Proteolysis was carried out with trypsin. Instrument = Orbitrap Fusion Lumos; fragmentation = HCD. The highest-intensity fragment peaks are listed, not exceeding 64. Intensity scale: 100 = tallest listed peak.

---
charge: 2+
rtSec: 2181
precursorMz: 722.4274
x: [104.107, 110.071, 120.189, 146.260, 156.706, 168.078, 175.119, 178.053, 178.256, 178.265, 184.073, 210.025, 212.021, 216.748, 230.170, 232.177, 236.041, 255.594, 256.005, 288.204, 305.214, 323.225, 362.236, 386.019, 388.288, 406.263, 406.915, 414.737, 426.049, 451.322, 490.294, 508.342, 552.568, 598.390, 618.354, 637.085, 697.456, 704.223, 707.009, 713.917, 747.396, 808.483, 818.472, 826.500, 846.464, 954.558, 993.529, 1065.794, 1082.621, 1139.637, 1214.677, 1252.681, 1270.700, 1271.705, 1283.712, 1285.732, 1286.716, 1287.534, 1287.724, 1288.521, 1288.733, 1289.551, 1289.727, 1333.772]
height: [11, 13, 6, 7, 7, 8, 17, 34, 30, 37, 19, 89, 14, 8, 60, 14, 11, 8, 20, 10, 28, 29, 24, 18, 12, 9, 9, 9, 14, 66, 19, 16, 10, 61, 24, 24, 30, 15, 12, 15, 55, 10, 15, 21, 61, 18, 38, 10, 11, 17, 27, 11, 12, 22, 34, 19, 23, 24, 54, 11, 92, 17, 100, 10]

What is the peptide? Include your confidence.
[+304.2071]-GQQQ[+0.9840]VFK[+304.2071], probability 99%

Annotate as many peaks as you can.
451.322 = y1, 598.390 = y2, 697.456 = y3, 826.500 = y4, 954.558 = y5, 1082.621 = y6, 362.236 = b1, 490.294 = b2, 618.354 = b3, 747.396 = b4, 846.464 = b5, 993.529 = b6, 808.483 = y4-H2O, 818.472 = a5, 713.917 = precursor-NH3^2+, 305.214 = intact tag